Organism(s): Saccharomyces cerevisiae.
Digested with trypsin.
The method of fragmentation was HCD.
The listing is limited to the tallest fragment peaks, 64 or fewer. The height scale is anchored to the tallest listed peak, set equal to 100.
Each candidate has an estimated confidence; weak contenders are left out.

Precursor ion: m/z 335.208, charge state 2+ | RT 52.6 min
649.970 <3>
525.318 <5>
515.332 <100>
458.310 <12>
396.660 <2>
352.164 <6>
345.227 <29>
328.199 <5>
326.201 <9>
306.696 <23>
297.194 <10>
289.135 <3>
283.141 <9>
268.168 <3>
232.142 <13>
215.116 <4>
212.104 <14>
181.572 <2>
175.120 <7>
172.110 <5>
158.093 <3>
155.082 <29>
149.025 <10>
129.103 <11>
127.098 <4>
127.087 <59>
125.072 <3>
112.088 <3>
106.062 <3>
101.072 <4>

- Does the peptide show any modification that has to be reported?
  No, there is none to report.

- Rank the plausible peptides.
  1) GPGLLGR [firm, 99%]

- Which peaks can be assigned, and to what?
  112.088 = R-NH3 immonium; 127.087 = a_2; 155.082 = b_2; 158.093 = y_1-NH3; 175.120 = y_1; 212.104 = b_3; 215.116 = y_2-NH3; 232.142 = y_2; 268.168 = internal PGL; 306.696 = y_6^2; 326.201 = prec-H2O^2; 328.199 = y_3-NH3; 345.227 = y_3; 458.310 = y_4; 515.332 = y_5

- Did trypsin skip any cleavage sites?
  The peptide contains none.

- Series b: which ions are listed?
  b2 and b3.

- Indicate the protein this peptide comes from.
  ATP synthase subunit alpha, mitochondrial (ATP1, P07251), residues 137 to 143.